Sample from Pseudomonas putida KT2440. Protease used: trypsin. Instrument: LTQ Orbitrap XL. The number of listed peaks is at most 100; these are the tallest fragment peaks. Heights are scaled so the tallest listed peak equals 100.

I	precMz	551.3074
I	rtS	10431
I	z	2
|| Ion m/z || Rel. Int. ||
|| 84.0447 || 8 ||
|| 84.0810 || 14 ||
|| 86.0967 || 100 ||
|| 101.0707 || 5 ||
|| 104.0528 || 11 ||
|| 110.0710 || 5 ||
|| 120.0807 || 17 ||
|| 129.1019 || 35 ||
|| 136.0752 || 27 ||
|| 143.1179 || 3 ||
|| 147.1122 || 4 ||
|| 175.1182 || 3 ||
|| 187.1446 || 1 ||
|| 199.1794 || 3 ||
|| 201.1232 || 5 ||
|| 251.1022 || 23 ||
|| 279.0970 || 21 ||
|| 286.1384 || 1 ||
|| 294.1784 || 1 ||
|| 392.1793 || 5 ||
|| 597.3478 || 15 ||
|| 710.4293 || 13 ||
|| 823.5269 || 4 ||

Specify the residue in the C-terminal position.
Lysine, written K.

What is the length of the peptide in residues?
The peptide has 8 residues.

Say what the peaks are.
y1 +K 147.1122, y4 +FFR 597.3478, y5 +I 710.4293, b2 +DY 279.0970, b3 +L 392.1793, y1-H2O 129.1019, a2 251.1022, imm K-NH3 84.0810, imm L/I 86.0967, imm F 120.0807, imm Y 136.0752

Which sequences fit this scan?
DYLIFFRK
Conf.: near certain
Not ruled out: none

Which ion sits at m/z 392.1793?
You are looking at b3 at m/z 392.1793, which corresponds to the first 3 residues (DYL), charge 1+.

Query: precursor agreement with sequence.
Against the calculated m/z of 551.3082, the error is -1.5 ppm.